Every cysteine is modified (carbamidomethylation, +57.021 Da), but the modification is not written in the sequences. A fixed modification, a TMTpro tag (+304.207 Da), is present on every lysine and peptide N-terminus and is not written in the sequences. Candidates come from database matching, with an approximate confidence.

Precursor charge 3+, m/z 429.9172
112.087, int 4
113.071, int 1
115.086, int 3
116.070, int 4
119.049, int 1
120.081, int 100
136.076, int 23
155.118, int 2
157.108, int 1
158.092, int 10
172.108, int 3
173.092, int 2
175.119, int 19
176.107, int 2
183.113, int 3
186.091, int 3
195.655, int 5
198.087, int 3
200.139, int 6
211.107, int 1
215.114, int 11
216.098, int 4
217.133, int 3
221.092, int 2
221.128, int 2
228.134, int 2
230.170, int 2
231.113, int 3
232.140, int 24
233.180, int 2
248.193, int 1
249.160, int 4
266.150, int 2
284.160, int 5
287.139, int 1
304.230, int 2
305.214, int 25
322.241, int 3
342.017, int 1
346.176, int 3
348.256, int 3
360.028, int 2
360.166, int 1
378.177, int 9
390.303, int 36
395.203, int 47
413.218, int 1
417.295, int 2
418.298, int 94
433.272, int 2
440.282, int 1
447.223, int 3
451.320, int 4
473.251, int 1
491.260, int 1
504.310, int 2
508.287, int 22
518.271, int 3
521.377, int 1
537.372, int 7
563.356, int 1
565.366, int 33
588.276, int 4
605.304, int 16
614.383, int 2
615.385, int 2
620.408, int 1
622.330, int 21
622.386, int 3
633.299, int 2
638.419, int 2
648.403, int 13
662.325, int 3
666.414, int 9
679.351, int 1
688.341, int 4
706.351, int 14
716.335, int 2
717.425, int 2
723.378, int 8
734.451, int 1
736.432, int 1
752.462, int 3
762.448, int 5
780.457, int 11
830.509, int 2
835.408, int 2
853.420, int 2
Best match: IFTNLYGR (0.99)
Calculated mass: 1286.7308 Da
Precursor error: -0.8 ppm
Explained intensity: 82%
Cleavages seen: 7 of 7
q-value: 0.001
Protein match: NADH dehydrogenase [ubiquinone] flavoprotein 1, mitochondrial (Ndufv1, A0A8I6ALF5)
Organism: Rattus norvegicus
Observed mass: 1286.730 Da
Residues whose order the peaks leave open: none
Annotation:
* 112.087 = imm(R-NH3)
* 120.081 = imm(F)
* 136.076 = imm(Y)
* 157.108 = y1-H2O
* 158.092 = y1-NH3
* 175.119 = y1
* 198.087 = internal-TN-H2O
* 200.139 = internal-NL-CO
* 215.114 = y2-NH3
* 216.098 = internal-TN
* 221.092 = internal-YG
* 228.134 = internal-NL
* 232.140 = y2
* 305.214 = cleaved tag
* 378.177 = y3-NH3
* 390.303 = a1
* 395.203 = y3
* 418.298 = b1
* 491.260 = y4-NH3
* 508.287 = y4
* 537.372 = a2
* 565.366 = b2
* 605.304 = y5-NH3
* 622.330 = y5
* 638.419 = a3
* 648.403 = b3-H2O
* 666.414 = b3
* 706.351 = y6-NH3
* 723.378 = y6
* 752.462 = a4
* 762.448 = b4-H2O
* 780.457 = b4
* 853.420 = y7-NH3

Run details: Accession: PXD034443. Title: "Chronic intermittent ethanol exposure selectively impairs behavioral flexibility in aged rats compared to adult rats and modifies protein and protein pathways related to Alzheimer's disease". Sample: Rattus norvegicus. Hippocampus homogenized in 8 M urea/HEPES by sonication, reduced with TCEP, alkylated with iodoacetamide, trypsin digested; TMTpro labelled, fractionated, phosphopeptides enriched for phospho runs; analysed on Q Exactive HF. Conditions of this sample: material: hippocampus; time: aged (70 weeks old at start); tmt mix: ethanol gavage and water gavage rats; fraction: 22. Cleavage enzyme: trypsin. The data come from Q Exactive HF.